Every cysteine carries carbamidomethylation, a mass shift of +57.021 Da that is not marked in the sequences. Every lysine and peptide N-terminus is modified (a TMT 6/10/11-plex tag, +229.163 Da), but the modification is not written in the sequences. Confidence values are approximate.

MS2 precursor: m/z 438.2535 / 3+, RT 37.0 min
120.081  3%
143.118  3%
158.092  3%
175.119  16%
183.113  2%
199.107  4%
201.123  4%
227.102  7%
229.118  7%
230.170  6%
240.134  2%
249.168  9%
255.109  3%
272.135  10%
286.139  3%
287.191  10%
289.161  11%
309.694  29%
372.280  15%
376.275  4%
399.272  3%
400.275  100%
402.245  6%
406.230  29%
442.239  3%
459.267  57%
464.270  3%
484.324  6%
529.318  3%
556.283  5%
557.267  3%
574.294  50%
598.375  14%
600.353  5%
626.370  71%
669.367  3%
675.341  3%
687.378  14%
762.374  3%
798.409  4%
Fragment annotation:
175.119  y1
289.161  y2
402.245  y3
459.267  y4
574.294  y5
687.378  y6
287.191  b1
400.275  b2
626.370  b4
158.092  y1-NH3
272.135  y2-NH3
442.239  y4-NH3
556.283  y5-H2O
557.267  y5-NH3
669.367  y6-H2O
798.409  y7-H2O
372.280  a2
598.375  a4
199.107  PE-CO internal
201.123  LD-CO internal
227.102  PE internal
229.118  LD internal
286.139  LDG internal
230.170  intact tag
Candidate: GLPELDGLNR, 99%
Mods: only the fixed ones
Calculated mass: 1311.7350 Da
Backbone bonds with an ion: 8 of 9
Protein: cytochrome-c3 hydrogenase (DQK91_07030, A0A6P1ZIM3)
Taxon: Oceanidesulfovibrio marinus
Order not shown by the fragments: P3-E4

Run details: The sample is from Oceanidesulfovibrio marinus. The protein sample was treated with trypsin for digestion. Which instrument and fragmentation? Q Exactive Plus and HCD.